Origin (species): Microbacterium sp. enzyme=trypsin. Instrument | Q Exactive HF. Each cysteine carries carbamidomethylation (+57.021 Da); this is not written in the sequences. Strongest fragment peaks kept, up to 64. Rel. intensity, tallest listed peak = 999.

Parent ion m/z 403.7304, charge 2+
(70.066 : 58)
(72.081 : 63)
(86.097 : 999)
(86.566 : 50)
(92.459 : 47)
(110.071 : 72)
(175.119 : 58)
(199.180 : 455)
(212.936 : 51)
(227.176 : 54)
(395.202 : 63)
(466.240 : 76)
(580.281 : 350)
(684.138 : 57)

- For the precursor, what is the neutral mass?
  805.446 Da, obtained as 2 × (m/z − 1.00728).

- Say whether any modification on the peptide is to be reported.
  No reportable modification.

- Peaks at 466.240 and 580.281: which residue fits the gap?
  Delta = 114.041; match: asparagine (N) (residue mass 114.043).

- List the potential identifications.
  * LLNAGYR (secure, 99%)

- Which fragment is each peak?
  - 86.097: Imm-L/I
- 175.119: y1
- 199.180: a2
- 227.176: b2
- 395.202: y3
- 466.240: y4
- 580.281: y5

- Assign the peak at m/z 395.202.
  m/z 395.202: y3, the last 3 residues (GYR), charge 1+.

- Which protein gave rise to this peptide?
  SDR family oxidoreductase (F6W70_10895, A0AAD3X0M5, Microbacterium maritypicum), residues 44 to 50; it is shared, with other genes numbering 1.

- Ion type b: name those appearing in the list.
  b2.